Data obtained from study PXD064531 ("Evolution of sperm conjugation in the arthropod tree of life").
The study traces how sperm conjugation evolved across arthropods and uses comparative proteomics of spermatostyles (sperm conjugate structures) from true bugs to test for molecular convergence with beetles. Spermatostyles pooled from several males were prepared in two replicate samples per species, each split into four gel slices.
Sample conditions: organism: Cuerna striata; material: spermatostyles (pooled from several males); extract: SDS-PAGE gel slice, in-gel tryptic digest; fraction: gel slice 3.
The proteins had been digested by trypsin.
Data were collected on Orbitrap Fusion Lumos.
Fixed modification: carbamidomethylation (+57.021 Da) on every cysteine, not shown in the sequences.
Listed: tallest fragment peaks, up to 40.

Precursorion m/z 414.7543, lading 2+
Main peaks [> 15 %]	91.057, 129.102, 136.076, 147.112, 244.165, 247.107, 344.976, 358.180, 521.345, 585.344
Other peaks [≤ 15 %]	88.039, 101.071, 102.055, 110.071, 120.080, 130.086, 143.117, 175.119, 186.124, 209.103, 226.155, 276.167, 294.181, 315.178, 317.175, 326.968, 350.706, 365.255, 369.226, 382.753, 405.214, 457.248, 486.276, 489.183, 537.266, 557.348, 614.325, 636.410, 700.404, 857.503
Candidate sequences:
* KPM[+15.9949]LVPK - firm, 99%
Modified residues: oxidation on M3 | Formula: C38H69N9O9S | Precursor error: +0.2 ppm | Order not fixed by the main ion series: M3-L4
Ion assignments: y1-H2O (129.102), y1-NH3 (130.086), y1 (147.112), b2 (226.155), y2 (244.165), y6^2 (350.706), internal-PM[+15.9949]L (358.180), p-CH4SO^2 (382.753), internal-PM[+15.9949]LV (457.248), b4 (486.276), b5-CH4SO (521.345), a5 (557.348), b5 (585.344), y6-CH4SO (636.410), y6 (700.404)